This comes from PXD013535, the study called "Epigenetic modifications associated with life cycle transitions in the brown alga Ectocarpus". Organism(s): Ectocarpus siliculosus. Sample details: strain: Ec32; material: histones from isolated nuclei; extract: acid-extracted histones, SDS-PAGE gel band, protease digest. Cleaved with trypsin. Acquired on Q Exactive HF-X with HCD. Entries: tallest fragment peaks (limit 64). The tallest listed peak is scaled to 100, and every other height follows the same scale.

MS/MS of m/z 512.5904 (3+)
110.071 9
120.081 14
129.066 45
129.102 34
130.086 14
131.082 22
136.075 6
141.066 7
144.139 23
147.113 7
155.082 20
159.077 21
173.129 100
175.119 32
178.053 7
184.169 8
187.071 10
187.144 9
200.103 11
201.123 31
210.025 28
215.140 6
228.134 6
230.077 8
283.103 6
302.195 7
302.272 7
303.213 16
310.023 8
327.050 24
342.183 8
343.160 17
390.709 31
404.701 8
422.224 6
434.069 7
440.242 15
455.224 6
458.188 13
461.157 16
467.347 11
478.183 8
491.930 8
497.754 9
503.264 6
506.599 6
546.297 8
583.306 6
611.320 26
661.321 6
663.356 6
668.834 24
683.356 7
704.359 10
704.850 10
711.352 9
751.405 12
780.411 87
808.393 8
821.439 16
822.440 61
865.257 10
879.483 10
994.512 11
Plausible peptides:
* GAADGGLDVPHNEKR, 99%
Mods: none | Chemical formula: C63H102N22O23 | Backbone bonds with an ion: 10 of 14 | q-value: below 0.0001 | Order taken from the database: G1-A2, G5-L7, N12-E13
Peak annotations:
110.071 9 H immonium
120.081 14 none
129.066 45 b2
129.102 34 none
130.086 14 none
131.082 22 none
136.075 6 none
141.066 7 none
144.139 23 none
147.113 7 none
155.082 20 none
159.077 21 none
173.129 100 none
175.119 32 y1
178.053 7 none
184.169 8 none
187.071 10 none
187.144 9 none
200.103 11 b3
201.123 31 none
210.025 28 none
215.140 6 none
228.134 6 int(GGL)
230.077 8 int(DGG)
283.103 6 none
302.195 7 none
302.272 7 none
303.213 16 y2
310.023 8 none
327.050 24 none
342.183 8 y5(2+)
343.160 17 int(DGGL)
390.709 31 y6(2+)
404.701 8 none
422.224 6 none
434.069 7 none
440.242 15 y7(2+)
455.224 6 none
458.188 13 none
461.157 16 none
467.347 11 none
478.183 8 none
491.930 8 none
497.754 9 y8(2+)
503.264 6 none
506.599 6 none
546.297 8 y4
583.306 6 none
611.320 26 y11(2+)
661.321 6 none
663.356 6 none
668.834 24 y12(2+)
683.356 7 y5
704.359 10 y13(2+)
704.850 10 none
711.352 9 none
751.405 12 none
780.411 87 y6
808.393 8 none
821.439 16 none
822.440 61 none
865.257 10 none
879.483 10 y7
994.512 11 y8